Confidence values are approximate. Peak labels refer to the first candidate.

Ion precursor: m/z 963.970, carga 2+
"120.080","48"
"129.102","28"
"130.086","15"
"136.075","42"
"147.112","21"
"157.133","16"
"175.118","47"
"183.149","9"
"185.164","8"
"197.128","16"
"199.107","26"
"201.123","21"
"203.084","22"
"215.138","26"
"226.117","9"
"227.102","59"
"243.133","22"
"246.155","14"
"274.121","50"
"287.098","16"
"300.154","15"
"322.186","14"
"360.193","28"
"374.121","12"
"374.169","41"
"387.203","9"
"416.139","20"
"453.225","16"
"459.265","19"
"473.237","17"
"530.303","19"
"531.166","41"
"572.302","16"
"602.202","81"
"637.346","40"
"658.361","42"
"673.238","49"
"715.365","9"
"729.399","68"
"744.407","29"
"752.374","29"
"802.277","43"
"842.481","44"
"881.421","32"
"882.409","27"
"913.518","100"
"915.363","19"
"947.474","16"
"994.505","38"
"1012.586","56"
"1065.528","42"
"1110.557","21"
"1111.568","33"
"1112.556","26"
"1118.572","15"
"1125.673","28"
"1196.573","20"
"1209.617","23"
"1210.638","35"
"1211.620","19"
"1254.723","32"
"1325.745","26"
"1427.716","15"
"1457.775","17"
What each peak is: 175.12 y1+ +R | 246.16 y2+ +A | 360.19 y3+ +N | 459.27 y4+ +V | 530.30 y5+ +A | 658.36 y6+ +Q | 729.40 y7+ +A | 842.48 y8+ +L | 913.52 y9+ +A | 1012.59 y10+ +V | 1125.67 y11+ +L | 1254.72 y12+ +E | 1325.75 y13+ +A | 287.10 b2+ +(+43.01)-NE | 416.14 b3+ +E | 531.17 b4+ +D | 602.20 b5+ +A | 673.24 b6+ +A | 802.28 b7+ +E | 915.36 b8+ +L | 215.14 internal EL-CO | 243.13 internal EL | 374.12 internal EED
Peptide: (+43.01)-NEEDAAELVALAQAVNAR
Match probability: 0.99
Modified residues: carbamylation on the N-terminus
Elemental formula: C79H131N25O31
Matched intensity: 46%
Protein: Ubiquitin-like modifier-activating enzyme 1 (UBA1, P22314)
Precursor neutral mass: 1925.925 Da
Residues whose order the peaks leave open: N1-E2

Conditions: The biological material was derived from Homo sapiens. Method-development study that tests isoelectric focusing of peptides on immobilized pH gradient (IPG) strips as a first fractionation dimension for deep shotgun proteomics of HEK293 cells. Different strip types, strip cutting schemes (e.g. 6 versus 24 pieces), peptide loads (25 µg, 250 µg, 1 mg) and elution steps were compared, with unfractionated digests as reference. Protease for the digest: trypsin. Fragmentation was done with HCD.